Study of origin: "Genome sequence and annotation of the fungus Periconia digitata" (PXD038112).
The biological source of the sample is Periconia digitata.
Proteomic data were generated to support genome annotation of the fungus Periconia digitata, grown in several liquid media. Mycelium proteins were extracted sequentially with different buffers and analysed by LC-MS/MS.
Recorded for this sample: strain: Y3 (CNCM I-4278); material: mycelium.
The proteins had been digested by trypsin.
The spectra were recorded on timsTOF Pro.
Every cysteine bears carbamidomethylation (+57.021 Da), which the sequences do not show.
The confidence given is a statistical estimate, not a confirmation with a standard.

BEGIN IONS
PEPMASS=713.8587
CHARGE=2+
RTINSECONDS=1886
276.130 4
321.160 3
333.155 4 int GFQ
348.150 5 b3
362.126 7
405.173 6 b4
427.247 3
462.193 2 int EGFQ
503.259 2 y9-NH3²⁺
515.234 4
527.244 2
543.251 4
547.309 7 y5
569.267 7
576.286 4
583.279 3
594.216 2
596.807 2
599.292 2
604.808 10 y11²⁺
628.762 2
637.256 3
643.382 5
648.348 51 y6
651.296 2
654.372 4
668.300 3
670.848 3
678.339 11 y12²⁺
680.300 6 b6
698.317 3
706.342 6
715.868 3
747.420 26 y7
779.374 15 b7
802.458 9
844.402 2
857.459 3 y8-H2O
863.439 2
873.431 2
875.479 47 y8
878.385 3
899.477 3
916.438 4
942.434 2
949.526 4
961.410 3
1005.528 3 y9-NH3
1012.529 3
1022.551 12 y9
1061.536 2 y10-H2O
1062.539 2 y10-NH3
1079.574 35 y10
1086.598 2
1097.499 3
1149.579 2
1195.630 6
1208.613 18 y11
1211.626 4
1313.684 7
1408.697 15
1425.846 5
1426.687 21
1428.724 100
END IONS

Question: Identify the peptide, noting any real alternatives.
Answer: AFEGFQVTSELAK
Confidence: 0.99

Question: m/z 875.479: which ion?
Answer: Assignment for m/z 875.479: y8, i.e. the last 8 residues (QVTSELAK), charge 1+.